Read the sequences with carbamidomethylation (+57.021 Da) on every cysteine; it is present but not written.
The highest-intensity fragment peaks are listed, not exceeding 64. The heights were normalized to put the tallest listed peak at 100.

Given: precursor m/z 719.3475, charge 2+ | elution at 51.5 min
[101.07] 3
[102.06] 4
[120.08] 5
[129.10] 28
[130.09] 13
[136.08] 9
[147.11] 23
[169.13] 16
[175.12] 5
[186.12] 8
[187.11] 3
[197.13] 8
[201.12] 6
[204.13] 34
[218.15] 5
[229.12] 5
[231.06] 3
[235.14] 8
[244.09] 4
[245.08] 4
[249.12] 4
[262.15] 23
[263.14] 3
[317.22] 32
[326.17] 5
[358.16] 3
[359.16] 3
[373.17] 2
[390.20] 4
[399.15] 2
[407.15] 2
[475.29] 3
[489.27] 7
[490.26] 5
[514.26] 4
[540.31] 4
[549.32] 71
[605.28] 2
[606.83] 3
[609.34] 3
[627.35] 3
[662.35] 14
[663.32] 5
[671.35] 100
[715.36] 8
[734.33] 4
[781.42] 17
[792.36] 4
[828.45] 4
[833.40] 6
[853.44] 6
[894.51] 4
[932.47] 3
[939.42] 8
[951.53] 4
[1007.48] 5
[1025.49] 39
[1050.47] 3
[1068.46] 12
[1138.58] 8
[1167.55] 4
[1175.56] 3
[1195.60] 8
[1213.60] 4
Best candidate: VYDQVVEDLN[Deamidated]SR
Confidence: 85%
Alternatives: something unlisted [15%]
Modified residues: deamidation on N10
Intensity explained: 12%
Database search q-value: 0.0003
Organism: Homo sapiens
Residues the ladder does not order: V1-Y2, D3-Q4, L9-N10
Assignments: Imm-Q (101.07), Imm-E (102.06), Imm-Y (136.08), y1 (175.12), a2 (235.14), y2 (262.15), b2 (263.14), y3-H2O (359.16), y4 (490.26), b5 (605.28), y6 (734.33), b7 (833.40), y8 (932.47), y10 (1175.56)

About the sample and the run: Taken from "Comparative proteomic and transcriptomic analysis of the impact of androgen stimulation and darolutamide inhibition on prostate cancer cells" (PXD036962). In terms of species, the sample is from Homo sapiens. Conditions of this sample: strain: VCaP; material: prostate cancer cell line. Digestion of the proteins employed trypsin. Fragmentation by HCD; spectra measured on Q Exactive Plus.